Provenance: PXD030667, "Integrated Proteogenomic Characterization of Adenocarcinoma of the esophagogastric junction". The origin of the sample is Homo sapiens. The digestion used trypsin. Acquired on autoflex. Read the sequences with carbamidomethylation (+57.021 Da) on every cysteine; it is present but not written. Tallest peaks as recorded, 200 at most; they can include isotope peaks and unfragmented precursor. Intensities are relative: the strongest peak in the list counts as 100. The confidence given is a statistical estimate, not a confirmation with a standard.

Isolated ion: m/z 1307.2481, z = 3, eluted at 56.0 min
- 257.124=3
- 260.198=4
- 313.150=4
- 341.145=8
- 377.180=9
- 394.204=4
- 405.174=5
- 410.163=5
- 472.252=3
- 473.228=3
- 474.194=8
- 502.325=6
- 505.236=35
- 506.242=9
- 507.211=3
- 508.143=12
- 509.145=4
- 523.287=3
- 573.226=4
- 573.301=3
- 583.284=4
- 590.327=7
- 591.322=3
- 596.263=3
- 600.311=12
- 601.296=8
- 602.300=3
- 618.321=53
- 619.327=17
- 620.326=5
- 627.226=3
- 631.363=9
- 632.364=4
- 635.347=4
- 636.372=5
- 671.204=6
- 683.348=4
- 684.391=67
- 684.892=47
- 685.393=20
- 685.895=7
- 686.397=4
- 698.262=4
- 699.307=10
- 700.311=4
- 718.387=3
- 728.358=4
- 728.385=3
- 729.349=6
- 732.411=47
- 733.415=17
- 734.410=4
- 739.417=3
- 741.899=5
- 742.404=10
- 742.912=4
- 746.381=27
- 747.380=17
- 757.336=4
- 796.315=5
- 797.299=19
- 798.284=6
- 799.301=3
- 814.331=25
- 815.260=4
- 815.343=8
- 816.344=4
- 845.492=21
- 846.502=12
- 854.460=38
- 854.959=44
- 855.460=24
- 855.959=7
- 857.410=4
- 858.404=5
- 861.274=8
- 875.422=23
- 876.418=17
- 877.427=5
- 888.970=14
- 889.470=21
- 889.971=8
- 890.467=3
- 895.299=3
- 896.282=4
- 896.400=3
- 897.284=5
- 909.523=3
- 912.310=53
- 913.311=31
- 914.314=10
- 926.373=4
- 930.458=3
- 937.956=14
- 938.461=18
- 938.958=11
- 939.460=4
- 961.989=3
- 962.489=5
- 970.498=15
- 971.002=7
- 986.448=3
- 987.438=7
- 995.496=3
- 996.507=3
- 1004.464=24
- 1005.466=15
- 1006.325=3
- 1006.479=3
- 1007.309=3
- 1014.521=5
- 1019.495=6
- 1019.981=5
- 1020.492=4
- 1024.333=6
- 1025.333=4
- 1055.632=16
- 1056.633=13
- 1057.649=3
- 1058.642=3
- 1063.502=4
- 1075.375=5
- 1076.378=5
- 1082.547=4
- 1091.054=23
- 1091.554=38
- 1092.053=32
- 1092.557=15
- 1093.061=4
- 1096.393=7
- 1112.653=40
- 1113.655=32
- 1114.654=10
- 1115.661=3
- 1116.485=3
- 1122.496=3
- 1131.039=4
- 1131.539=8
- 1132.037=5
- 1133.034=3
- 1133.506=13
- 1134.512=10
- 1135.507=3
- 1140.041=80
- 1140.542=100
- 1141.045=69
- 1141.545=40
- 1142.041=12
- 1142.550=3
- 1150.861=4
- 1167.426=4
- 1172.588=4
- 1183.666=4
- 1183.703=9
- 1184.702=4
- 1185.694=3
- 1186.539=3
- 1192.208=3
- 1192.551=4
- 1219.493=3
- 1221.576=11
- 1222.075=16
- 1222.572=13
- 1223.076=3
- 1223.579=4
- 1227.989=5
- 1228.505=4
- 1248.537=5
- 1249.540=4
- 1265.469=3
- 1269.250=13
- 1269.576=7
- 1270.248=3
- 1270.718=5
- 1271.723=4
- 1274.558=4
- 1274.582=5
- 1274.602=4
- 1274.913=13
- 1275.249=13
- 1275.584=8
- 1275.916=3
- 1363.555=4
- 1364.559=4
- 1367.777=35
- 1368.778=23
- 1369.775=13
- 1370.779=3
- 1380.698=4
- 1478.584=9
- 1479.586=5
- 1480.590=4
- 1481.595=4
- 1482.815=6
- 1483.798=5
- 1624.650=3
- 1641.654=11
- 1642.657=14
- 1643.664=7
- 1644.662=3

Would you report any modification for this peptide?
Yes, this peptide has phosphorylation on S18.

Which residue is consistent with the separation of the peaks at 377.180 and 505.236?
Delta = 128.056; match: glutamine (Q) (residue mass 128.059).

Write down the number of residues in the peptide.
34 residues long.

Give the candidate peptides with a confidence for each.
#1 TFQQIQEEEDDDYPGSYS(+79.97)PQDPSAGPLLTEELIK (firm, 99%)

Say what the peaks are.
mz,ion
257.12,internal QQ
260.20,y2
313.15,internal PSAG
341.15,internal PQD
377.18,b3
405.17,internal YPGS
502.33,y4
505.24,b4
506.24,b4 13C
508.14,internal S(+79.97)PQD
509.15,internal S(+79.97)PQD 13C
523.29,internal PSAGPL
590.33,a5
596.26,internal PQDPSA
600.31,b5-H2O
601.30,b5-NH3
602.30,b5-NH3 13C
618.32,b5
619.33,b5 13C
620.33,b5 13C2
631.36,y5
632.36,y5 13C
684.39,y13^2
684.89,y13^2 13C
685.39,y13^2 13C2
685.90,y13^2 13C3
718.39,a6
729.35,b6-NH3
732.41,y6
733.42,y6 13C
741.90,y14^2
746.38,b6
747.38,b6 13C
845.49,y7
846.50,y7 13C
854.46,y16^2
854.96,y16^2 13C
855.46,y16^2 13C2
855.96,y16^2 13C3
857.41,b7-H2O
858.40,b7-NH3
875.42,b7
876.42,b7 13C
877.43,b7 13C2
888.97,y17-H3PO4^2
889.47,y17-H3PO4^2 13C
889.97,y17-H3PO4^2 13C2
890.47,y17-H3PO4^2 13C3
937.96,y17^2
938.46,y17^2 13C
938.96,y17^2 13C2
939.46,y17^2 13C3
970.50,y18-H3PO4^2
971.00,y18-H3PO4^2 13C
986.45,b8-H2O
987.44,b8-NH3
1004.46,b8
1005.47,b8 13C
1019.50,y18^2
1055.63,y9
1056.63,y9 13C
1091.05,y21-H3PO4^2
1091.55,y21-H3PO4^2 13C
1092.05,y21-H3PO4^2 13C2
1092.56,y21-H3PO4^2 13C3
1112.65,y10
1113.66,y10 13C
1114.65,y10 13C2
1115.66,y10 13C3
1116.49,b9-NH3
1131.04,y21-H2O^2
1131.54,y21-NH3^2
1132.04,y21-NH3^2 13C
1133.51,b9
1134.51,b9 13C
1135.51,b9 13C2
1140.04,y21^2
1140.54,y21^2 13C
1141.05,y21^2 13C2
1141.55,y21^2 13C3
1172.59,y22-H3PO4^2
1183.70,y11
1184.70,y11 13C
1221.58,y22^2
1222.08,y22^2 13C
1222.57,y22^2 13C2
1223.08,y22^2 13C3
1248.54,b10
1249.54,b10 13C
1270.72,y12
1271.72,y12 13C
1274.58,precursor-H3PO4^3
1274.91,precursor-H3PO4^3 13C
1275.25,precursor-H3PO4^3 13C2
1275.58,precursor-H3PO4^3 13C3
1363.56,b11
1364.56,b11 13C
1367.78,y13
1368.78,y13 13C
1369.78,y13 13C2
1370.78,y13 13C3
1478.58,b12
1479.59,b12 13C
1480.59,b12 13C2
1481.60,b12 13C3
1482.82,y14
1641.65,b13
1642.66,b13 13C
1643.66,b13 13C2
1644.66,b13 13C3

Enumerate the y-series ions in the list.
y2, y4, y5, y6, y7, y9, y10, y11, y12, y13, y14, y16, y17, y18, y21 and y22.

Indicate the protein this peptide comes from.
Regulation of nuclear pre-mRNA domain-containing protein 1B (RPRD1B, Q9NQG5), residues 149 to 182.